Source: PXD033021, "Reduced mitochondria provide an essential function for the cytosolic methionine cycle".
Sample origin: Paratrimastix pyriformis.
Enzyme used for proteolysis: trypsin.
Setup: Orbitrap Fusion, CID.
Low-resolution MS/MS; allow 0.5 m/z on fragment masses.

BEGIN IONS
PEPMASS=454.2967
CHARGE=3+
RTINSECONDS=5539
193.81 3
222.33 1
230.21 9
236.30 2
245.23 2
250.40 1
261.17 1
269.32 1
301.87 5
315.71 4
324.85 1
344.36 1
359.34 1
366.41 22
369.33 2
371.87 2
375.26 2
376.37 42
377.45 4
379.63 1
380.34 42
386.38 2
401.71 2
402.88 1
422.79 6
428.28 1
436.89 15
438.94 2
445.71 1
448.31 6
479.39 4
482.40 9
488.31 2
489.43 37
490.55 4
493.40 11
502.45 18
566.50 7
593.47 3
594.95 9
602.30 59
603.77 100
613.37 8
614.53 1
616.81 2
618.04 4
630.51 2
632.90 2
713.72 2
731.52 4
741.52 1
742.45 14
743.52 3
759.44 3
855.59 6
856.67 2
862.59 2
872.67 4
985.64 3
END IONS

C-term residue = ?
Residue: lysine (K).

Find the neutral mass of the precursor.
The expression (m/z − 1.00728) × 3 evaluates to 1359.868 Da.

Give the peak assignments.
193.81 = b1^2+, 301.87 = y3^2+, 315.71 = b3^2+, 366.41 = y4^2+, 376.37 = y1, 377.45 = y1 M+1, 380.34 = b4^2+, 422.79 = y5-H2O^2+, 436.89 = b5^2+, 479.39 = y6-H2O^2+, 482.40 = b2-NH3, 489.43 = y2, 490.55 = y2 M+1, 493.40 = b6^2+, 602.30 = y3 or a3, 613.37 = b3-NH3, 614.53 = b3-NH3 M+1, 731.52 = y4, 742.45 = b4-NH3, 743.52 = b4-NH3 M+1, 759.44 = b4, 855.59 = b5-NH3, 856.67 = b5-NH3 M+1, 872.67 = b5, 985.64 = b6

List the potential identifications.
(+229.16)-RIMELLK(+229.16), 99%

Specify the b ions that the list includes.
b1, b3, b4, b5 and b6.

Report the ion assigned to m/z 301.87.
m/z 301.87 is identified as y3^2+, representing the last 3 residues (LLK), charge 2+.